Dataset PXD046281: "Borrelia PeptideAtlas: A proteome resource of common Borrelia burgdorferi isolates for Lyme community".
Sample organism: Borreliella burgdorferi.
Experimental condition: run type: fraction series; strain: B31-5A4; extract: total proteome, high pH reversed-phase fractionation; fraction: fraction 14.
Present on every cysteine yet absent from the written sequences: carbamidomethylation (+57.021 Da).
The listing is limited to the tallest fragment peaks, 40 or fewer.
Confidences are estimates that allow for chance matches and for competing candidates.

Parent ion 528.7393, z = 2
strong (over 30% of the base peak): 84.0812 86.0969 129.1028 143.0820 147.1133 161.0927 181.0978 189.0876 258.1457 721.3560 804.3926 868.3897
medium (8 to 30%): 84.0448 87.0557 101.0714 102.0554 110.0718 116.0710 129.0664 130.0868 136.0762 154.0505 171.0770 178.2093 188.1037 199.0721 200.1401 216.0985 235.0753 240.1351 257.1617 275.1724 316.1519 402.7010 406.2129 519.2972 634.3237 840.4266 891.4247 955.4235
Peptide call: TSM(+15.99)SDLMQK (prob. 99%)
Formula: C41H73N11O17S2
Share of listed intensity explained: 71%
Precursor neutral mass: 1055.464 Da
Stretches of unproven order: none
What each peak is: immonium Q-NH3 (84.0448), immonium K-NH3 (84.0812), immonium L/I (86.0969), immonium Q (101.0714), y1-H2O (129.1028), y1-NH3 (130.0868), y1 (147.1133), a2 (161.0927), b2-H2O (171.0770), b2 (189.0876), int. SM(+15.99) (235.0753), y2-H2O (257.1617), y2-NH3 (258.1457), y2 (275.1724), int. SDL (316.1519), y3 (406.2129), y4 (519.2972), y5 (634.3237), y6 (721.3560), y7-CH4SO (804.3926), y7 (868.3897), y8-CH4SO (891.4247), y8 (955.4235)